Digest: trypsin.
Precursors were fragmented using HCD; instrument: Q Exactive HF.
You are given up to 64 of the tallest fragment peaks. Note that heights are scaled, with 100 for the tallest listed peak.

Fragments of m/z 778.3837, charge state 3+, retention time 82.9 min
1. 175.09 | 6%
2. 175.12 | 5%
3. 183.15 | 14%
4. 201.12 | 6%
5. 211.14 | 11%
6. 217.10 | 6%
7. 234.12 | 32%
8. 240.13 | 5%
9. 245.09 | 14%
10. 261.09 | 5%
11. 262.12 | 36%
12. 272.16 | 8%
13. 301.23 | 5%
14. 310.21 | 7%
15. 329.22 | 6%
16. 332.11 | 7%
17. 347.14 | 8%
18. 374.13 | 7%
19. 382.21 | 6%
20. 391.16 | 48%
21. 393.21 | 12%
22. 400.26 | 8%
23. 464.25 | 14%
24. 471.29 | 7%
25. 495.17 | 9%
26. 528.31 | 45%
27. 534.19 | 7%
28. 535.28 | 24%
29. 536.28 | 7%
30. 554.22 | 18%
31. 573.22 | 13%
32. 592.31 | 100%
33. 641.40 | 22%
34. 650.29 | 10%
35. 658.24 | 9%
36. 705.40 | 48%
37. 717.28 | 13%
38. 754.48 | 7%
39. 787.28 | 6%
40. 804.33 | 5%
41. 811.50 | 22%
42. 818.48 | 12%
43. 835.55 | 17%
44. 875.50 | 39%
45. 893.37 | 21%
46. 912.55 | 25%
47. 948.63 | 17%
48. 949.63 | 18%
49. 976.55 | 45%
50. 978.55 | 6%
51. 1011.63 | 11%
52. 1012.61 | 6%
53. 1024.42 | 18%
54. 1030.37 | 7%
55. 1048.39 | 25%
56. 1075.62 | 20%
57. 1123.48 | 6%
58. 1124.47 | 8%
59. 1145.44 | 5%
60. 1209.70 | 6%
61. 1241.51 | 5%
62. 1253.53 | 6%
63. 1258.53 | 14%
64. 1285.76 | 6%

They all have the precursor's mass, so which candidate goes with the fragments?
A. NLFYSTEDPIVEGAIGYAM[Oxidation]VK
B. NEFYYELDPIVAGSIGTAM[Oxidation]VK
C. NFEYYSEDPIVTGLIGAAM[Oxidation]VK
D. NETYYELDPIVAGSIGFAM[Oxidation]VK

It's C: NFEYYSEDPIVTGLIGAAM[Oxidation]VK. Ion types: b and y; matched: 2 for A, 5 for B, 15 for C and 2 for D.

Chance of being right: 99%
Peaks accounted for: 183.15 [int. PI-CO], 201.12 [int. VT], 211.14 [int. PI], 234.12 [a2], 245.09 [b2-NH3], 262.12 [b2], 272.16 [int. TGL], 310.21 [int. PIV], 329.22 [y3-CH4SO], 347.14 [int. GAAM[Oxidation]], 374.13 [b3-NH3], 391.16 [b3], 400.26 [y4-CH4SO], 464.25 [y4], 471.29 [y5-CH4SO], 495.17 [int. YSED], 528.31 [y6-CH4SO], 554.22 [b4], 592.31 [y6], 641.40 [y7-CH4SO], 705.40 [y7], 717.28 [b5], 754.48 [y8-CH4SO], 811.50 [y9-CH4SO], 818.48 [y8], 875.50 [y9], 912.55 [y10-CH4SO], 976.55 [y10], 1011.63 [y11-CH4SO], 1030.37 [b8-H2O], 1048.39 [b8], 1075.62 [y11], 1145.44 [b9], 1258.53 [b10], 1285.76 [y13]
Looks chimeric with: LAGLKPVGVLMEVMNEDGTMAR, 3+, precursor 777.73. Ions: 175.12 [y1], 650.29 [y6], 835.55 [b9], 893.37 [y8], 948.63 [b10], 1024.42 [y9], 1123.48 [y10]